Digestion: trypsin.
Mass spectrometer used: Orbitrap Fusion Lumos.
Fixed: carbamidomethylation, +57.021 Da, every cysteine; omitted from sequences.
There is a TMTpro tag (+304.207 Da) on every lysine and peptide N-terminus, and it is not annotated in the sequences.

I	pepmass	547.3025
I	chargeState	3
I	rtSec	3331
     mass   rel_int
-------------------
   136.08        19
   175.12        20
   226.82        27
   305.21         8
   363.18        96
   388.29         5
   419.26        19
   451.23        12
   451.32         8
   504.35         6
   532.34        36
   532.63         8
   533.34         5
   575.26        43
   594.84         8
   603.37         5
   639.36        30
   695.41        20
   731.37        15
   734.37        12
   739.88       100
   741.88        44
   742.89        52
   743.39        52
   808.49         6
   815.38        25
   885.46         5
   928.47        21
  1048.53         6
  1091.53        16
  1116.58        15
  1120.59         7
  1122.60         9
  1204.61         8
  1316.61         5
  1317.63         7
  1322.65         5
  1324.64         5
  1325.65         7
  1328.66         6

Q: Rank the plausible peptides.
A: NLYLTRPDMGR
Reliability: 99%

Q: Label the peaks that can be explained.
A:
175.12 → y1
363.18 → y3
575.26 → y5
731.37 → y6
419.26 → b1
532.34 → b2
695.41 → b3
808.49 → b4
639.36 → b8²⁺
815.38 → y7-NH3
928.47 → y8-NH3
1091.53 → y9-NH3
1204.61 → y10-NH3
504.35 → a2
136.08 → imm(Y)
305.21 → intact tag

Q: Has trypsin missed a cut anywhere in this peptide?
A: The peptide contains none.